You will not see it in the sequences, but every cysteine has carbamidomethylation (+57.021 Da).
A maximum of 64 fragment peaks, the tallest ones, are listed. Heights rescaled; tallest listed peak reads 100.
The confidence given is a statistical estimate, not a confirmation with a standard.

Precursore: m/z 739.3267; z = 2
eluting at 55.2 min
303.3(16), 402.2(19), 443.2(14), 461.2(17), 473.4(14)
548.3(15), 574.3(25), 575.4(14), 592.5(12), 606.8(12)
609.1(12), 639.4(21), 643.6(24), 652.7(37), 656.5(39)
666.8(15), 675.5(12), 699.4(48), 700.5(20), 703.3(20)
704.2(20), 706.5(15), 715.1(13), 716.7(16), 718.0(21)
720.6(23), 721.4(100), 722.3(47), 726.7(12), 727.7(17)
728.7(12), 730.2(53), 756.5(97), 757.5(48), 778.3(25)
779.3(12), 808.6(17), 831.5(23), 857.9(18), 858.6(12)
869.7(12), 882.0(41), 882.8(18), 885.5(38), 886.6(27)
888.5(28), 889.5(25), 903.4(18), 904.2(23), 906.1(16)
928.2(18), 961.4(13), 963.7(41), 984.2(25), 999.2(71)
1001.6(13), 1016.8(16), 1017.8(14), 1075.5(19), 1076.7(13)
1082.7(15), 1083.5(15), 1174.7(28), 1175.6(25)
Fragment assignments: 756.5 y7; 730.2 prec-H2O(2+); 699.4 y6; 757.5 y7 M+1; 885.5 y8; 652.7 y12(2+); 1174.7 y11; 886.6 y8 M+1; 700.5 y6 M+1; 402.2 y3; 303.3 y2; 473.4 y4
Putative IDs:
#1 [Carbamyl]-MEGTMEGPEAVQR (confidence 0.80)
Neutral mass: 1476.639 Da

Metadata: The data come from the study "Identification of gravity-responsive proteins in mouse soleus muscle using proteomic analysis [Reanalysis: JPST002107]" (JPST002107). Sample origin: Mus musculus. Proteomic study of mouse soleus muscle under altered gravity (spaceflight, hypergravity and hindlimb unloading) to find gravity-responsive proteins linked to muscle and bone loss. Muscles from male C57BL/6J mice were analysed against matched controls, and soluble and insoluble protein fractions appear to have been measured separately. Cleaved with trypsin. How were the spectra acquired? On LTQ Orbitrap Elite, using CID. Fragment m/z values are accurate only to about 0.5.